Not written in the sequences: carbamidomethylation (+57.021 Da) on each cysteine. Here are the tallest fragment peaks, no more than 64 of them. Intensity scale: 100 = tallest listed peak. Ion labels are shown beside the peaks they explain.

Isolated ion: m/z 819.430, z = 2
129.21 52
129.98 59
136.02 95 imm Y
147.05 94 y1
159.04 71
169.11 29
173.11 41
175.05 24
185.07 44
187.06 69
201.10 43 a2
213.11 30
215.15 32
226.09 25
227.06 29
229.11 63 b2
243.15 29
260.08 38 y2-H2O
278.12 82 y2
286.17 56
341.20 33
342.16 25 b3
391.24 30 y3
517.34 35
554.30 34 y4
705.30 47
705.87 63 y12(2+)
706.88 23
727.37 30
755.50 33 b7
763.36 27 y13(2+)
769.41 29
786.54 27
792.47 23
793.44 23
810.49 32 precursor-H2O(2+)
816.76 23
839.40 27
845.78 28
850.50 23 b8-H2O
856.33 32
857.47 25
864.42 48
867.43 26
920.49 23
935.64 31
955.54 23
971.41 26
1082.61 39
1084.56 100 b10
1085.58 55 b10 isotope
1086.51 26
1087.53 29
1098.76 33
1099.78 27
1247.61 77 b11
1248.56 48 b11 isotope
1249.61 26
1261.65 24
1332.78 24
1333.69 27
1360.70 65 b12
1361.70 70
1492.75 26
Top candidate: LDLAGRELTDYLMK
Chance of being right: 99%
Mods: none
Elemental formula: C72H120N18O23S
Monoisotopic mass: 1636.8494 Da
Matched intensity: 40%
Cleavages seen: 8 of 13
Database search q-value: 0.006
Measured neutral mass: 1636.845 Da

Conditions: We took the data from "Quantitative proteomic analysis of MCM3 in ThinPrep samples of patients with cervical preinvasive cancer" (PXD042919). Source organism: Homo sapiens. Protease: trypsin. Fragment masses are of low resolution, good to about 0.5 m/z.